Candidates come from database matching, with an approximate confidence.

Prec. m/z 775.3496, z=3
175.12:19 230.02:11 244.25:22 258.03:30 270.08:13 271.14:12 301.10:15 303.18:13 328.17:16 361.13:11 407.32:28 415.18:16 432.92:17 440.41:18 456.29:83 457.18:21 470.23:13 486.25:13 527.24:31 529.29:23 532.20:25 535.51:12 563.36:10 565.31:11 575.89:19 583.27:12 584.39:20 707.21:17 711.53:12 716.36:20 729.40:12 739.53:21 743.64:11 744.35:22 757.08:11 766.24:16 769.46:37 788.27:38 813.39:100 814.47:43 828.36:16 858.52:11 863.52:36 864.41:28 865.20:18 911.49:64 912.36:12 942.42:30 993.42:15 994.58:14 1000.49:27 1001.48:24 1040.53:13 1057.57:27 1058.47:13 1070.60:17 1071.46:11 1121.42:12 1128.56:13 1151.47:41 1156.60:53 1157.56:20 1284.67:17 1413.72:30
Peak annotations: y7-H3PO4 = 813.39, y7++ = 456.29, y7 = 911.49, b14 = 1156.60, y9-NH3 = 1151.47, prec-H2O+++ = 769.46, y18-H3PO4++ = 863.52, b16 = 1413.72, y8-H3PO4 or y20-H3PO4++ = 942.42, y7-H3PO4++ = 407.32, b13 = 1057.57, b12 = 1000.49, y4 = 532.20, b13++ = 529.29, b2 = 244.25, y6-H3PO4 = 716.36, b14 M+1 = 1157.56, y1 = 175.12, y9-H3PO4 = 1070.60, b15 = 1284.67, b10 = 828.36, b13 M+1 = 1058.47, y8 = 1040.53, y12-H2O++ or b9-H2O = 711.53, b9 = 729.40, y9-H3PO4 M+1 = 1071.46, y2 = 361.13
ID: DKVASGGGGVGDGVQEPTT[+79.9663]GNWR - likely; DKVASGGGGVGDGVQEPT[+79.9663]TGNWR - long shot
Too few site-determining ions to place the modification firmly.
Neutral mass: 2323.027 Da

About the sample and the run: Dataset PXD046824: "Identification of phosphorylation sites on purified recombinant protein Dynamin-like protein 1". The sample comes from Homo sapiens. Sample conditions: material: purified recombinant Drp1 protein; extract: in-gel trypsin digest. The mass spectrometer used for acquisition was Orbitrap Fusion. Fragment masses are of low resolution, good to about 0.5 m/z.